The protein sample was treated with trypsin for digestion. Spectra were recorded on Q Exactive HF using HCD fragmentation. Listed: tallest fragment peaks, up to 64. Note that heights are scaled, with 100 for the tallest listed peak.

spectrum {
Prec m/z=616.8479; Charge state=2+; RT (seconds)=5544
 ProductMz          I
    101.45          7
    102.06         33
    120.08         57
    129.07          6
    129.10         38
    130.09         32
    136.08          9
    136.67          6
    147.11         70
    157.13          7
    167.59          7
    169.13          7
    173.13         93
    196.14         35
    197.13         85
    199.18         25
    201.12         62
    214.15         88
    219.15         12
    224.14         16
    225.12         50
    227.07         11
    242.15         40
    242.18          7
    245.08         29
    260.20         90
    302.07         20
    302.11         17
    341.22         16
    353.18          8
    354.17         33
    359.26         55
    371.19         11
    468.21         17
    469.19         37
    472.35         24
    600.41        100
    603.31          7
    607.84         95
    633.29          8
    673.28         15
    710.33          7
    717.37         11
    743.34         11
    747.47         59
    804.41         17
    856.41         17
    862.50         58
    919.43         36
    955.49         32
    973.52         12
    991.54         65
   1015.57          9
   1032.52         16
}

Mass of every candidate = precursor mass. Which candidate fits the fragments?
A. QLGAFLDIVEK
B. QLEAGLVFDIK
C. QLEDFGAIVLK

Best fit: C

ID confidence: 0.99
Assignments: 147.11 y1, 260.20 y2, 359.26 y3, 472.35 y4, 600.41 y6, 747.47 y7, 862.50 y8, 991.54 y9, 242.15 b2, 371.19 b3, 633.29 b5, 129.10 y1-H2O, 130.09 y1-NH3, 242.18 y2-H2O, 973.52 y9-H2O, 224.14 b2-H2O, 225.12 b2-NH3, 353.18 b3-H2O, 354.17 b3-NH3, 468.21 b4-H2O, 469.19 b4-NH3, 673.28 b6-NH3, 743.34 b7-H2O, 856.41 b8-H2O, 955.49 b9-H2O, 214.15 a2, 607.84 precursor-H2O^2, 129.07 internal GA, 227.07 internal ED-H2O, 245.08 internal ED, 341.22 internal GAIV, 102.06 immonium E, 120.08 immonium F